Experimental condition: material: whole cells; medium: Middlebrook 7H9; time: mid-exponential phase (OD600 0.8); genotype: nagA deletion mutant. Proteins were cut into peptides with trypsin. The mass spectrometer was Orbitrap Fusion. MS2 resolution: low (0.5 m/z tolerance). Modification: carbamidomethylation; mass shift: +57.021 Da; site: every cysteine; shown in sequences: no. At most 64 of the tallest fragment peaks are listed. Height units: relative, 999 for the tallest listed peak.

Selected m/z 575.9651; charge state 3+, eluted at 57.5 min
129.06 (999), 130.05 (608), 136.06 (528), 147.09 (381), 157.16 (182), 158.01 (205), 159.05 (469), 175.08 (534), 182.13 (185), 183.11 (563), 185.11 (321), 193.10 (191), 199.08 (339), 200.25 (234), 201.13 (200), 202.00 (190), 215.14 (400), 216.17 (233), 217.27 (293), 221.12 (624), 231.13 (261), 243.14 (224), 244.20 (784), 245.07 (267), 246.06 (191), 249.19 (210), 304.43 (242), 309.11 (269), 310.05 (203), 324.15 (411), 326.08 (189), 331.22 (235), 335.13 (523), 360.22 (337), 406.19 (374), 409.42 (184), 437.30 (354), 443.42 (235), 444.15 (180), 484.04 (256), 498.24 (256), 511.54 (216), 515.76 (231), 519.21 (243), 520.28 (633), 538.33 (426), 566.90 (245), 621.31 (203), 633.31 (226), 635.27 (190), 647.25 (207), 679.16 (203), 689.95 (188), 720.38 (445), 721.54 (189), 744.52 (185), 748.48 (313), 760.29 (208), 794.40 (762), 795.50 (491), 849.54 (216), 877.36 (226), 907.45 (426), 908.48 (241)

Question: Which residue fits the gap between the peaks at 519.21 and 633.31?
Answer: They sit 114.10 apart, and that matches asparagine (N) (residue mass 114.04).

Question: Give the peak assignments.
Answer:
- y_1 +K, 147.09
- y_3 +ST, 335.13
- y_4 +A, 406.19
- y_5 +L, 519.21
- y_6 +N, 633.31
- y_7 +S, 720.38
- b_2 +WH, 324.15
- b_3 +L, 437.30
- b_4 +T, 538.33
- b_5 +P, 635.27
- b_6 +L, 748.48
- b_7 +E, 877.36
- y_1-H2O, 129.06
- y_2-NH3, 231.13
- b_4-H2O, 520.28
- immonium W, 159.05
- y_7 M+1, 721.54

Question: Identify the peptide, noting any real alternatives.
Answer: WHLTPLEESNLASTK, 99%

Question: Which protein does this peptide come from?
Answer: Arylsulfatase AtsA (atsA, I7G5N7), residues 141 to 155; it is shared, with other genes numbering 1.

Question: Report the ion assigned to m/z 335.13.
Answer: m/z 335.13 is assigned as y_3, that is, the last 3 residues (STK), charge 1+.

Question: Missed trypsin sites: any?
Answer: None.